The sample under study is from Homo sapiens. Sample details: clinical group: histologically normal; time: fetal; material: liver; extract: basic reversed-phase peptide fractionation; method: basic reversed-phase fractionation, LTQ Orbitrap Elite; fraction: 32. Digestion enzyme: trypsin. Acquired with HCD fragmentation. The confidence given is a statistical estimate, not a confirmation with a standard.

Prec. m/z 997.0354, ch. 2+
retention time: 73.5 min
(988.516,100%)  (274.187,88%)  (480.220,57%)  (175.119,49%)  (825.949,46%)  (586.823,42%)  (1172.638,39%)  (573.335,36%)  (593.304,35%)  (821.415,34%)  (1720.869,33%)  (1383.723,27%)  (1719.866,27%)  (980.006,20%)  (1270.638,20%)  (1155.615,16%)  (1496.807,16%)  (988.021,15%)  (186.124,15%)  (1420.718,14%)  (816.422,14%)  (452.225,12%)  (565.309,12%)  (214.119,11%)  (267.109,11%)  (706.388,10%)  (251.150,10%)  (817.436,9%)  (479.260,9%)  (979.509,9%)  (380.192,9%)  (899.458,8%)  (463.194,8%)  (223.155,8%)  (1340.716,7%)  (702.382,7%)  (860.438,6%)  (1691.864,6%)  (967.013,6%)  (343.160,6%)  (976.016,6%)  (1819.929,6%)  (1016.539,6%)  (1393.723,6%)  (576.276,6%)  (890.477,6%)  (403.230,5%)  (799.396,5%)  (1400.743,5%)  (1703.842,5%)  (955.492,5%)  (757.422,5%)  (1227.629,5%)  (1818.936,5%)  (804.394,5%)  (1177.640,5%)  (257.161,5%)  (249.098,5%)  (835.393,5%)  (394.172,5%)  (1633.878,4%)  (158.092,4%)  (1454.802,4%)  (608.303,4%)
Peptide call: NVEHIIDSLRNEGIEVR, probability 99%
Theoretical neutral mass: 1992.0389 Da
Error: +8.7 ppm
Matched intensity: 91%
Cleavages seen: 12 of 16
Protein match: NAD kinase 2, mitochondrial (NADK2, Q4G0N4)
Neutral mass: 1992.056 Da
Order not fixed by the main ion series: N1-V2, S8-R10, G13-I14
Assignments:
(988.516,100%) [prec-NH3++]  (274.187,88%) [y2+]  (480.220,57%) [b4+]  (175.119,49%) [y1+]  (825.949,46%) [y14++]  (586.823,42%) [y10++]  (1172.638,39%) [y10+]  (573.335,36%) [y5+]  (593.304,35%) [b5+]  (821.415,34%) [b7+]  (1720.869,33%) [b15+ 13C]  (1383.723,27%) [y12-NH3+]  (1719.866,27%) [b15+]  (980.006,20%) [?]  (1270.638,20%) [y11-NH3+]  (1155.615,16%) [y10-NH3+]  (1496.807,16%) [y13-NH3+]  (988.021,15%) [prec-H2O++]  (186.124,15%) [a2+]  (1420.718,14%) [b12+]  (816.422,14%) [y7+]  (452.225,12%) [a4+]  (565.309,12%) [a5+]  (214.119,11%) [b2+]  (267.109,11%) [int. EH]  (706.388,10%) [b6+]  (251.150,10%) [int. HI]  (817.436,9%) [y14-NH3++]  (479.260,9%) [int. VEHI]  (979.509,9%) [?]  (380.192,9%) [int. EHI]  (899.458,8%) [?]  (463.194,8%) [b4-NH3+]  (223.155,8%) [int. HI-CO]  (1340.716,7%) [?]  (702.382,7%) [y6+]  (860.438,6%) [b15++]  (1691.864,6%) [a15+]  (967.013,6%) [?]  (343.160,6%) [b3+]  (976.016,6%) [?]  (1819.929,6%) [b16+ 13C]  (1016.539,6%) [?]  (1393.723,6%) [?]  (576.276,6%) [b5-NH3+]  (890.477,6%) [y15++]  (403.230,5%) [y3+]  (799.396,5%) [y7-NH3+]  (1400.743,5%) [y12+]  (1703.842,5%) [?]  (955.492,5%) [y8-NH3+]  (757.422,5%) [y13++]  (1227.629,5%) [?]  (1818.936,5%) [b16+]  (804.394,5%) [b7-NH3+]  (1177.640,5%) [b10+]  (257.161,5%) [y2-NH3+]  (249.098,5%) [int. EH-H2O]  (835.393,5%) [?]  (394.172,5%) [?]  (1633.878,4%) [y14-NH3+]  (158.092,4%) [y1-NH3+]  (1454.802,4%) [?]  (608.303,4%) [?]